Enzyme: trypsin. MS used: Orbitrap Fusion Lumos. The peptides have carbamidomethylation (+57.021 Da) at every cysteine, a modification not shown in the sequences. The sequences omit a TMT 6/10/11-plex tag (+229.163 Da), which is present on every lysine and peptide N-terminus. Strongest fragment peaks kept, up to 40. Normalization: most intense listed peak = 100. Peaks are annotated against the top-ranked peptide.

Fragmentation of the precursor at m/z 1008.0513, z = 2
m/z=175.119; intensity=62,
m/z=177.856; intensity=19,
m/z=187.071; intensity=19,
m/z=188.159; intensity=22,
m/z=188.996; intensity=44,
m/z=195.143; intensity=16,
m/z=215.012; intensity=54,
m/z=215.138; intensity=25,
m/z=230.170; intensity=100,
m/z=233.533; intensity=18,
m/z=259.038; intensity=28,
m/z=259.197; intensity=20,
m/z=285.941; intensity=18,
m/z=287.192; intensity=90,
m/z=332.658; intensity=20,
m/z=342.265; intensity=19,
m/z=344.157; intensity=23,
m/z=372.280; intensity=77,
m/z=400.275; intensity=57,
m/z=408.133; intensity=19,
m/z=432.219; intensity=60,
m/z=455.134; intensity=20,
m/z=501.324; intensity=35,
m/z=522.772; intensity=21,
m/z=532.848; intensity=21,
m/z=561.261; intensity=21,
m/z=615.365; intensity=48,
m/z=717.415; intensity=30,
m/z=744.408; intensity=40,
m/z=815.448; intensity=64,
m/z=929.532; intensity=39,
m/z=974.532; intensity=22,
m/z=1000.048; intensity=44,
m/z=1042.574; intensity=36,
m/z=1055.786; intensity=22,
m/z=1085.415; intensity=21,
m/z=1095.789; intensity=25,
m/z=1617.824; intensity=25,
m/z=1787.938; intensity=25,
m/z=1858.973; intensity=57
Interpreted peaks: 175.119 y1 +R, 432.219 y4 +AGE, 561.261 y5 +E, 287.192 b1 +G, 400.275 b2 +L, 501.324 b3 +T, 615.365 b4 +N, 744.408 b5 +E, 815.448 b6 +A, 1042.574 b8 +LN, 344.157 y3-NH3, 259.197 a1, 372.280 a2, 187.071 internal GE, 215.138 internal LT, 230.170 cleaved tag
Sequence: GLTNEALNVTLVEAGER (very high)
PTMs: only the fixed ones | Formula: C83[13C]4H148N23[15N]O30 | Calculated mass: 2014.0898 Da | Mass error: -0.9 ppm | Matched intensity: 55% | Cleavages seen: 10 of 16 | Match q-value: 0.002 | Measured neutral mass: 2014.088 Da | Residues the ladder does not order: L7-N8, V9-V12, A14-E16